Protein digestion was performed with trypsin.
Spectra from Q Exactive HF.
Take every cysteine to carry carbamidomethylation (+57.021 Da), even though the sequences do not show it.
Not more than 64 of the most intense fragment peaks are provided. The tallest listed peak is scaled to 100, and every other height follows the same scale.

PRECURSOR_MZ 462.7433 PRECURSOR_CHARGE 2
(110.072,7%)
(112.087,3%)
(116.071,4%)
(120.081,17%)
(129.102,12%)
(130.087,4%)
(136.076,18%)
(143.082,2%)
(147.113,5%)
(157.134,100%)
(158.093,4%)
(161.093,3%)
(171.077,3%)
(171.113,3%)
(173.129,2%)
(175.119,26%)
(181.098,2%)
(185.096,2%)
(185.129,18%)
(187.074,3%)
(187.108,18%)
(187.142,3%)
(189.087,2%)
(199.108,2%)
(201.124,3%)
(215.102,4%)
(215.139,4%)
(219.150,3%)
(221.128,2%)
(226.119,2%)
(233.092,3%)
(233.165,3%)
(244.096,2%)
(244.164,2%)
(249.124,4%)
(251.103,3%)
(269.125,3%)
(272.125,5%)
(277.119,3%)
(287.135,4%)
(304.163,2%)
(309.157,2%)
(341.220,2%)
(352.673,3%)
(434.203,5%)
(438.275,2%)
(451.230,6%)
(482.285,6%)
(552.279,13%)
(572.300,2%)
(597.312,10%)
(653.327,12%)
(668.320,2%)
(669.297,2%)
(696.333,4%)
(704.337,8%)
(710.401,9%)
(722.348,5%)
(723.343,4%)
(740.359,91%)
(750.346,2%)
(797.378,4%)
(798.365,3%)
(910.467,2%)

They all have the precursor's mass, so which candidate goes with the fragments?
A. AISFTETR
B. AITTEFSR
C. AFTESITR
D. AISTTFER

AISTTFER (D). Matching the b and y ions to the spectrum gives 4 for A, 3 for B, 1 for C and 7 for D.

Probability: 99%
Interpreted peaks: 112.087 R-NH3 immonium, 120.081 F immonium, 157.134 a2, 158.093 y1-NH3, 161.093 int(ST-CO), 171.077 int(ST-H2O), 173.129 int(IS-CO), 175.119 y1, 185.129 b2, 189.087 int(ST), 201.124 int(IS), 221.128 int(TF-CO), 244.164 a3, 249.124 int(TF), 277.119 int(FE), 287.135 y2-NH3, 304.163 y2, 434.203 y3-NH3, 451.230 y3, 552.279 y4, 653.327 y5, 722.348 y6-H2O, 740.359 y6